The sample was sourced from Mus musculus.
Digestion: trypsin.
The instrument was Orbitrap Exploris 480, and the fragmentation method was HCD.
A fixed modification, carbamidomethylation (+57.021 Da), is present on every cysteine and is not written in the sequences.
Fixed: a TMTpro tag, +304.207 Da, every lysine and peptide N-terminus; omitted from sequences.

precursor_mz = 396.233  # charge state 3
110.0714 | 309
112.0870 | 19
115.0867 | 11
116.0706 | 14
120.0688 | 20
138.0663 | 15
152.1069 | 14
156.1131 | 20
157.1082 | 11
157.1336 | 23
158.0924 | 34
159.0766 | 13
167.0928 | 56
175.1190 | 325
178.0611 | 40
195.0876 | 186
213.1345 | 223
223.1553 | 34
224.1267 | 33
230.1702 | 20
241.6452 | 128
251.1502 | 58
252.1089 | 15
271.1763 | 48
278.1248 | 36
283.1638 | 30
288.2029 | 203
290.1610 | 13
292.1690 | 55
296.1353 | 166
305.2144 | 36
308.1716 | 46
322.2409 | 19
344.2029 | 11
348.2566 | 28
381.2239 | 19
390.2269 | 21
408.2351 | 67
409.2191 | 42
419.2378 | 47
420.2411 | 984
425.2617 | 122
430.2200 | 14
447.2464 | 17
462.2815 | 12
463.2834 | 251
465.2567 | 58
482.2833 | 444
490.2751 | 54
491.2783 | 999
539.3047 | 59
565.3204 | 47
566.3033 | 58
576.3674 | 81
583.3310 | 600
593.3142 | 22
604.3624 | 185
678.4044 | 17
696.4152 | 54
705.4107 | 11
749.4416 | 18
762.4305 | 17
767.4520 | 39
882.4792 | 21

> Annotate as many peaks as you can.
- y1, 175.12
- y2, 288.20
- y3, 425.26
- y3++, 213.13
- y4, 482.28
- y4++, 241.65
- y5, 583.33
- y5++, 292.17
- y6, 696.42
- y7, 767.45
- b1, 420.24
- b2, 491.28
- b3, 604.36
- b4, 705.41
- b5, 762.43
- y1-H2O, 157.11
- y1-NH3, 158.09
- y2-NH3, 271.18
- y3-NH3, 408.24
- y4-NH3, 465.26
- y5-H2O, 565.32
- y5-NH3, 566.30
- y5-H2O++, 283.16
- y6-H2O, 678.40
- y7-H2O, 749.44
- a2, 463.28
- a3, 576.37
- p-H2O+++, 390.23
- internal TG, 159.08
- internal GH-CO, 167.09
- internal GH, 195.09
- internal HL-CO, 223.16
- internal HL, 251.15
- internal TGH-H2O, 278.12
- internal TGH, 296.14
- internal GHL, 308.17
- internal LTGH, 409.22
- immonium H, 110.07
- immonium R-NH3, 112.09
- tag ion, 305.21

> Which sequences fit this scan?
DALTGHLR (almost certain, 99%)

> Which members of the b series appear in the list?
b1, b2, b3, b4 and b5.

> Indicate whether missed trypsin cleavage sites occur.
The peptide contains none.

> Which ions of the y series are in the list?
y1, y2, y3, y4, y5, y6 and y7.

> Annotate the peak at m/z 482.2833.
That peak, m/z 482.2833, is y4: the last 4 residues (GHLR), charge 1+.